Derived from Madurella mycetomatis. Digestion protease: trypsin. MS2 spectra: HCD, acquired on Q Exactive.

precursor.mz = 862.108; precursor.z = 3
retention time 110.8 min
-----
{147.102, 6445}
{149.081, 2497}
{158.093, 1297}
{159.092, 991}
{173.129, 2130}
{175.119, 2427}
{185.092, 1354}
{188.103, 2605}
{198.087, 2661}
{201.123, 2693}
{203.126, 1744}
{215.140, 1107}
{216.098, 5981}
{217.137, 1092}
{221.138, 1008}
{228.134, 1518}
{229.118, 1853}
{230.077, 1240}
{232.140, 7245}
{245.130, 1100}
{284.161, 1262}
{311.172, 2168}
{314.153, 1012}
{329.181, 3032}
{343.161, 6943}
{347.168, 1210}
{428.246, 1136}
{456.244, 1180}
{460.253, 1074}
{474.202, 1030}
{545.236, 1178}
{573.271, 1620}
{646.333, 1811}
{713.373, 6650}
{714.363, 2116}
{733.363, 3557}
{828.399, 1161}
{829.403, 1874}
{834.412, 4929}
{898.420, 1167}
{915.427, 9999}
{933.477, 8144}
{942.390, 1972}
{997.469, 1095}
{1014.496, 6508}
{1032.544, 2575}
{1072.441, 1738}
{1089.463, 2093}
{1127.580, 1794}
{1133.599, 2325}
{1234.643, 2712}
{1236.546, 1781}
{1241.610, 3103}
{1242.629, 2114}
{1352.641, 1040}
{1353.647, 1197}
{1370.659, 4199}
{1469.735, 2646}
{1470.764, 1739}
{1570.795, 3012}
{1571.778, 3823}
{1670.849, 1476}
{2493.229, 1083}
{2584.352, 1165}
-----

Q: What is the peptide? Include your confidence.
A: NTLLNDIMVTVENLVSDSSQHVR [near certain]

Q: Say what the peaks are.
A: 915.427 y8, 343.161 int. LND, 713.373 y6, 1014.496 y9, 216.098 b2, 1370.659 y12, 1241.610 y11, 329.181 b3, 1570.795 b14, 198.087 b2-H2O, 1469.735 y13, 188.103 a2, 175.119 y1, 311.172 b3-H2O, 1127.580 y10, 158.093 y1-NH3, 1353.647 y12-NH3, 456.244 int. LLND, 828.399 y7, 997.469 y9-NH3, 1352.641 y12-H2O, 474.202 int. NDIM